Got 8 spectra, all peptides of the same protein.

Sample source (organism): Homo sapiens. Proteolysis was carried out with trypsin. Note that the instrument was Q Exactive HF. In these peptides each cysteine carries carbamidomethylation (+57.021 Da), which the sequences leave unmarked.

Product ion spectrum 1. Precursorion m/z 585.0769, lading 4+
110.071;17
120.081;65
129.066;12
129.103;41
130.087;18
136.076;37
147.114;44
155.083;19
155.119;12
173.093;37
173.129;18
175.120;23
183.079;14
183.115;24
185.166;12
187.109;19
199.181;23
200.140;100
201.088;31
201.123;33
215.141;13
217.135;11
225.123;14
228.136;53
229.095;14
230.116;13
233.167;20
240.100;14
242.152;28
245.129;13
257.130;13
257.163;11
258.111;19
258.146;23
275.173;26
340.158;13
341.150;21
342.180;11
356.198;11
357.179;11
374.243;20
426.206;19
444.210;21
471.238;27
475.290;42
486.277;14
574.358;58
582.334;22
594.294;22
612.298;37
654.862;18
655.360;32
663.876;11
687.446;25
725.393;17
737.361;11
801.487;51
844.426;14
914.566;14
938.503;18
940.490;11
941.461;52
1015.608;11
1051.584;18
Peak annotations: 147.114: y1 +K, 275.173: y2 +Q, 374.243: y3 +V, 475.290: y4 +T, 574.358: y5 +V, 687.446: y6 +I, 801.487: y7 +N, 914.566: y8 +L, 1015.608: y9 +T, 258.111: b2 +QE, 357.179: b3 +V, 444.210: b4 +S, 612.298: b6 +PA, 725.393: b7 +L, 129.103: y1-H2O, 130.087: y1-NH3, 257.163: y2-H2O, 258.146: y2-NH3, 240.100: b2-H2O, 426.206: b4-H2O, 594.294: b6-H2O, 230.116: a2, 342.180: int LNN, 356.198: int NLQ
Candidates:
1) QEVSPALNNLQQTLNIVTVQK 99%

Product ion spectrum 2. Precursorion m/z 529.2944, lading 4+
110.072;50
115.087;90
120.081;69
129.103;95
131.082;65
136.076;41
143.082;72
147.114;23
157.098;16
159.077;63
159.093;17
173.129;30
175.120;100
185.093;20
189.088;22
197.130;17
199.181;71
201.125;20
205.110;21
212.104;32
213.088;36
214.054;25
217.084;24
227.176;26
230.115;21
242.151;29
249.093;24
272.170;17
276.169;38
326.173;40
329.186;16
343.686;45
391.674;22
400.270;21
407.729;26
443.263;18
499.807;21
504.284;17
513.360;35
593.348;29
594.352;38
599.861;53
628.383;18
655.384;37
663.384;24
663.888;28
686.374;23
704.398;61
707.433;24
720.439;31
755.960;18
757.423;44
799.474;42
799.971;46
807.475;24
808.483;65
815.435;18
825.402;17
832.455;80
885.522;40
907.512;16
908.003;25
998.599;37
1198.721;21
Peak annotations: 147.114: y1 +K, 400.270: y3 +PR, 513.360: y4 +L, 628.383: y5 +D, 757.423: y6 +E, 885.522: y7 +K, 443.263: y7++, 998.599: y8 +I, 499.807: y8++, 1198.721: y10 +TV, 599.861: y10++, 663.888: y11++ +Q, 720.439: y12++ +L, 755.960: y13++ +A, 799.474: y14++ +S, 907.512: y16++ +SE, 143.082: b2 +AA, 230.115: b3 +S, 129.103: y1-H2O, 655.384: y11-NH3++, 212.104: b3-H2O, 115.087: a2, 326.173: int DLP, 329.186: int QTV, 799.971: y14++ M+1
Candidates:
1) AASASESALQTVIKEDLPRK 99%

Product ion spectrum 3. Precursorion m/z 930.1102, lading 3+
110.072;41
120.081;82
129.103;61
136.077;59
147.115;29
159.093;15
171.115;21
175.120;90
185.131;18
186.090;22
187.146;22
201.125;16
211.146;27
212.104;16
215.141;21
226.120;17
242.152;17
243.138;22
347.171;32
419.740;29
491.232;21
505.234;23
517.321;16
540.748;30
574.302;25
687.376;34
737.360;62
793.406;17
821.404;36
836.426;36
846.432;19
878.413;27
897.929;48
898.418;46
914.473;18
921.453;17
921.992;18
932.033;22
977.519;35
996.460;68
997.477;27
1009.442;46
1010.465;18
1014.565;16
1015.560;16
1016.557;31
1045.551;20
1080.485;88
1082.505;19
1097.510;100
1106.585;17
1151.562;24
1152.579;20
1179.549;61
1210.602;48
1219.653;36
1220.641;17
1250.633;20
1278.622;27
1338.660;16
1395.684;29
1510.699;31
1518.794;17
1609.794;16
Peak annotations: 175.120: y1 +R, 347.171: y3 +GD, 574.302: y5 +NL, 737.360: y6 +Y, 836.426: y7 +V, 996.460: y8 +C, 1097.510: y9 +T, 1210.602: y10 +L, 1338.660: y11 +Q, 1395.684: y12 +G, 1510.699: y13 +D, 1609.794: y14 +V, 878.413: b8, 1009.442: b9 +M, 505.234: b9++, 1080.485: b10 +A, 540.748: b10++, 1179.549: b11 +V, 1278.622: b12 +V, 1151.562: a11, 1250.633: a12, 171.115: int IG, 186.090: int GQ, 187.146: int LT-CO, 215.141: int LT, 242.152: int QL, 136.077: imm. Y
Candidates:
1) DASRDYIGMAVVDGQLTCVYNLGDR 99%

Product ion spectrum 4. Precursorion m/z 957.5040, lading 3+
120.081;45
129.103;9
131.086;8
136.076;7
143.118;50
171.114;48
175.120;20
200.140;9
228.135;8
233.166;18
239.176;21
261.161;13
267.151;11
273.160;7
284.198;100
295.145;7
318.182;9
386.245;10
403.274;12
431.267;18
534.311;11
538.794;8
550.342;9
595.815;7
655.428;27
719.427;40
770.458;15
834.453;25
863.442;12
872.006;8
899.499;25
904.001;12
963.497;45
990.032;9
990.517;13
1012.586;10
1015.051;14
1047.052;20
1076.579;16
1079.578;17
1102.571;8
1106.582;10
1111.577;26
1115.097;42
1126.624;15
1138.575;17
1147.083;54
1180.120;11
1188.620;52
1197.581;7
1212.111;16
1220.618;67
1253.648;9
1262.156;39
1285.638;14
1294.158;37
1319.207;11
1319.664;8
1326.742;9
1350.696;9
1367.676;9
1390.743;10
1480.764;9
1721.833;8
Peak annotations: 175.120: y1 +R, 534.311: y4 +LM[Oxidation]V, 719.427: y6 +GK, 834.453: y7 +D, 963.497: y8 +E, 1076.579: y9 +I, 538.794: y9++, 595.815: y10++ +N, 1390.743: y12 +SL, 904.001: y15++ +RFI, 990.032: y17++ +GD, 1047.052: y18++ +N, 1111.577: y19++ +E, 1147.083: y20++ +A, 1294.158: y22++ +FF, 1350.696: y23++ +L, 171.114: b2 +GL, 284.198: b3 +L, 431.267: b4 +F, 1220.618: b11, 1367.676: b12 +F, 1480.764: b13 +I, 655.428: y6-CH4SO, 770.458: y7-CH4SO, 899.499: y8-CH4SO, 1012.586: y9-CH4SO, 1126.624: y10-CH4SO, 1326.742: y12-CH4SO, 872.006: y15-CH4SO++, 1015.051: y18-CH4SO++, 1079.578: y19-CH4SO++, 1102.571: y19-H2O++, 1115.097: y20-CH4SO++, 1138.575: y20-NH3++, 1212.111: y21-NH3++, 1262.156: y22-CH4SO++, 1285.638: y22-NH3++, 143.118: a2, 403.274: a4, 200.140: int LN-CO, 228.135: int LN, 233.166: int LF-CO, 261.161: int LF, 267.151: int FF-CO, 295.145: int FF, 120.081: imm. F
Candidates:
1) GLLFFAENGDRFISLNIEDGKLM[Oxidation]VR 99%

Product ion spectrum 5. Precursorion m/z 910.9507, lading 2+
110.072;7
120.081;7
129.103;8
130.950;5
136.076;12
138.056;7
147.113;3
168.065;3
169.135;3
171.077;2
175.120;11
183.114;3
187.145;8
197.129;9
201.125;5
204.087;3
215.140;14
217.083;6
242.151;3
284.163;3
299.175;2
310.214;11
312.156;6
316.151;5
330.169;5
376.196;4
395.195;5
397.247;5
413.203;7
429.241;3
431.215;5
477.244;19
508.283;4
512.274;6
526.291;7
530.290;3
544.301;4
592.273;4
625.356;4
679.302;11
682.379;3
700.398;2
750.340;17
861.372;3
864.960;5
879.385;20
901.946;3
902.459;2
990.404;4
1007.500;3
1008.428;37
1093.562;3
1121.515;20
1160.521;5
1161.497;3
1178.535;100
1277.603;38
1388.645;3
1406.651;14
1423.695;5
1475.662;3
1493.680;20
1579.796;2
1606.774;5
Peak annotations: 175.120: y1 +R, 376.196: y4 +GSG, 477.244: y5 +T, 592.273: y6 +D, 679.302: y7 +S, 750.340: y8 +A, 879.385: y9 +E, 1008.428: y10 +E, 1121.515: y11 +L, 1178.535: y12 +G, 1277.603: y13 +V, 1406.651: y14 +E, 1493.680: y15 +S, 1606.774: y16 +L, 215.140: b2 +LT, 544.301: b5 +LSE, 700.398: b7 +VG, 861.372: y9-H2O, 1160.521: y12-H2O, 1161.497: y12-NH3, 1388.645: y14-H2O, 1475.662: y15-H2O, 197.129: b2-H2O, 310.214: b3-H2O, 397.247: b4-H2O, 526.291: b5-H2O, 625.356: b6-H2O, 682.379: b7-H2O, 187.145: a2, 901.946: p-H2O++, 183.114: int LS-H2O, 201.125: int LS, 217.083: int SE, 312.156: int LSE-H2O, 316.151: int SEV, 330.169: int LSE, 431.215: int TLSE
Candidates:
1) LTLSEVGLEEASDTGSGR 99%

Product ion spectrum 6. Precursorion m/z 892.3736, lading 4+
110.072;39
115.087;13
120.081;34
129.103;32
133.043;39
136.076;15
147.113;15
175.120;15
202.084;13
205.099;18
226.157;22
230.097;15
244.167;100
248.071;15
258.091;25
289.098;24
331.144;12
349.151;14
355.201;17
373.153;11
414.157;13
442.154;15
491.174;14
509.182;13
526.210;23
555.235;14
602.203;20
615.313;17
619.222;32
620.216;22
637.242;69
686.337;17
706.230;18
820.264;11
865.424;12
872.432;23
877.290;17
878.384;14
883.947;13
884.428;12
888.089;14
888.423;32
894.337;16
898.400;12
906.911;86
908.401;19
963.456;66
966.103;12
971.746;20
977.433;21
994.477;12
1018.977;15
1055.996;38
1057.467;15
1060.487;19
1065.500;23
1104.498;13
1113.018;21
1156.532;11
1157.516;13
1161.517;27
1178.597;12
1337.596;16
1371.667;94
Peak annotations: 147.113: y1 +K, 244.167: y2 +P, 615.313: y5 +NQE, 888.423: y7 +CI, 1060.487: y9 +GD, 1161.517: y10 +T, 1371.667: y12 +PL, 686.337: y12++, 878.384: y15++ +SCH, 906.911: y16++ +G, 963.456: y17++ +L, 1055.996: y19++ +GQ, 1113.018: y20++ +N, 1156.532: y21++ +S, 977.433: y26+++, 205.099: b2 +FG, 349.151: b4 +GS, 509.182: b5 +C, 637.242: b6 +Q, 894.337: b8 +PC, 129.103: y1-H2O, 226.157: y2-H2O, 355.201: y3-H2O, 898.400: y16-NH3++, 1018.977: y18-NH3++, 1104.498: y20-NH3++, 331.144: b4-H2O, 491.174: b5-H2O, 619.222: b6-H2O, 620.216: b6-NH3, 877.290: b8-NH3, 202.084: int NS, 230.097: int PC-CO, 248.071: int SC, 258.091: int PC, 289.098: int CQ, 373.153: int NSNG, 442.154: int GSCH, 706.230: int PCSCNS, 110.072: imm. H, 120.081: imm. F, 133.043: imm. C(cam)
Candidates:
1) FGGSCQPCSCNSNGQLGSCHPLTGDCINQEPK 99%

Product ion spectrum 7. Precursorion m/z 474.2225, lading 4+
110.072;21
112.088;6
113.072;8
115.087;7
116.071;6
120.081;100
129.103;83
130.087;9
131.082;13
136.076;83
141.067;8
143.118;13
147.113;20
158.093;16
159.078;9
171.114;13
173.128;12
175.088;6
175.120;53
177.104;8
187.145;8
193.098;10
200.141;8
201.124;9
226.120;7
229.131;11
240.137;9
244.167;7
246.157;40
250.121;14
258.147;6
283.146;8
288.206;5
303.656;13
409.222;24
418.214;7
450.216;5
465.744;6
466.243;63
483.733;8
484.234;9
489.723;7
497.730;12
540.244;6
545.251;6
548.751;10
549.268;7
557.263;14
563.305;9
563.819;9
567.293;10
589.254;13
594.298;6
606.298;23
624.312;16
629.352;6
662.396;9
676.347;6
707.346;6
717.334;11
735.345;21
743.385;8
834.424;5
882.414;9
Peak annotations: 175.120: y1 +R, 246.157: y2 +A, 409.222: y3 +Y, 466.243: y4 +G, 567.293: y5 +T, 624.312: y6 +G, 258.147: b2 +KE, 589.254: b5 +ESD, 497.730: b8++ +KNY, 158.093: y1-NH3, 229.131: y2-NH3, 606.298: y6-H2O, 303.656: y6-H2O++, 735.345: y7-H2O, 882.414: y8-H2O, 240.137: b2-H2O, 131.082: int GT-CO, 141.067: int GT-H2O, 159.078: int GT, 112.088: imm. R-NH3, 120.081: imm. F, 136.076: imm. Y
Candidates:
1) KEESDKNYFEGTGYAR 99%

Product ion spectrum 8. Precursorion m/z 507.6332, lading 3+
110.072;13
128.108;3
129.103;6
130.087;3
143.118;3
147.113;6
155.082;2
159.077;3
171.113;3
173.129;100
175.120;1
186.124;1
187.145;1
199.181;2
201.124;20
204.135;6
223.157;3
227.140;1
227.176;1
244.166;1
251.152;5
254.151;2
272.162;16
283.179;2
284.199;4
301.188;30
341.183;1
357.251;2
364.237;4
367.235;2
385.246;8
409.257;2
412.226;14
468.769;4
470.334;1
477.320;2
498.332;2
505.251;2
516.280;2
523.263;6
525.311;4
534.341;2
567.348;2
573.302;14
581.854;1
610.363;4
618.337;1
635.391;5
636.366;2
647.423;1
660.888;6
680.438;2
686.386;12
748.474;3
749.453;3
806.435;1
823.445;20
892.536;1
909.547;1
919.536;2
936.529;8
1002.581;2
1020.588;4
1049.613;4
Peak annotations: 147.113: y1 +K, 204.135: y2 +G, 301.188: y3 +P, 516.280: y5 +SQ, 573.302: y6 +G, 686.386: y7 +I, 823.445: y8 +H, 412.226: y8++, 936.529: y9 +I, 468.769: y9++, 1049.613: y10 +L, 525.311: y10++, 581.854: y11++ +I, 610.363: y12++ +G, 660.888: y13++ +T, 201.124: b2 +SL, 129.103: y1-H2O, 130.087: y1-NH3, 186.124: y2-H2O, 283.179: y3-H2O, 341.183: b4-H2O, 567.348: b6-H2O, 680.438: b7-H2O, 173.129: a2, 143.118: int GI-CO, 155.082: int PG, 159.077: int TG, 171.113: int GI, 199.181: int IL-CO, 223.157: int IH-CO, 227.176: int IL, 251.152: int IH, 254.151: int LTG-H2O, 272.162: int LTG, 284.199: int GIL, 364.237: int LIH, 385.246: int LTGI, 477.320: int ILIH, 110.072: imm. H
Candidates:
1) SLTGILIHIGSQPGK 99%

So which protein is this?
Laminin subunit alpha-3 (LAMA3, Q16787).